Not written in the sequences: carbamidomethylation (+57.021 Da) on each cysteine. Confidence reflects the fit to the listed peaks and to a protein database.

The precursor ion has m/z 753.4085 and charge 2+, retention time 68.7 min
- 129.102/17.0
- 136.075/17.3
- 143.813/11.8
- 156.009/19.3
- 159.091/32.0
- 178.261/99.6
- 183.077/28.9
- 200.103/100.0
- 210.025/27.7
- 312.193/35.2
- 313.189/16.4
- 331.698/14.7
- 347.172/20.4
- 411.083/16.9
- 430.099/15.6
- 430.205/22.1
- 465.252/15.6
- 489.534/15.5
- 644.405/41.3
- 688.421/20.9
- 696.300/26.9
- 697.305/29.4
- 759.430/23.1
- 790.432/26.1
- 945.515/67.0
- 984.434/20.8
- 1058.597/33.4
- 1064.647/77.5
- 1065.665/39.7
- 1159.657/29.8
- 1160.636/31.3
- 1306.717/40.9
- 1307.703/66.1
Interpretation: AQFTIWDKLVER
Estimated probability: 99%
Modifications: none | Molecular formula: C70H108N18O19 | Share of listed intensity explained: 40% | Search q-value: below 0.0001 | Taxon: Mus musculus | Observed mass: 1504.802 Da | Residues whose order the peaks leave open: A1-Q2, K8-R12
Fragment matches:
- 129.102/17.0 (?)
- 136.075/17.3 (?)
- 143.813/11.8 (?)
- 156.009/19.3 (?)
- 159.091/32.0 (immonium W)
- 178.261/99.6 (?)
- 183.077/28.9 (b(2)-NH3)
- 200.103/100.0 (b(2))
- 210.025/27.7 (?)
- 312.193/35.2 (?)
- 313.189/16.4 (?)
- 331.698/14.7 (?)
- 347.172/20.4 (b(3))
- 411.083/16.9 (?)
- 430.099/15.6 (?)
- 430.205/22.1 (b(4)-H2O)
- 465.252/15.6 (?)
- 489.534/15.5 (?)
- 644.405/41.3 (y(5))
- 688.421/20.9 (?)
- 696.300/26.9 (?)
- 697.305/29.4 (?)
- 759.430/23.1 (y(6))
- 790.432/26.1 (?)
- 945.515/67.0 (y(7))
- 984.434/20.8 (?)
- 1058.597/33.4 (y(8))
- 1064.647/77.5 (?)
- 1065.665/39.7 (?)
- 1159.657/29.8 (y(9))
- 1160.636/31.3 (?)
- 1306.717/40.9 (y(10))
- 1307.703/66.1 (?)

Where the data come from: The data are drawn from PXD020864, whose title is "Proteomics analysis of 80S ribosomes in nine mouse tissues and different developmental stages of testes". Biological source: Mus musculus. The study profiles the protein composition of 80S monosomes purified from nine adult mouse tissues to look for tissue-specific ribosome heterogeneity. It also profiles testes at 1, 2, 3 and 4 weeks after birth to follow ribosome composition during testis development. Sample conditions: material: liver; time: adult; extract: 80S ribosome (monosome) proteins. Protease used: trypsin. Run on Orbitrap Fusion Lumos, fragmented with HCD.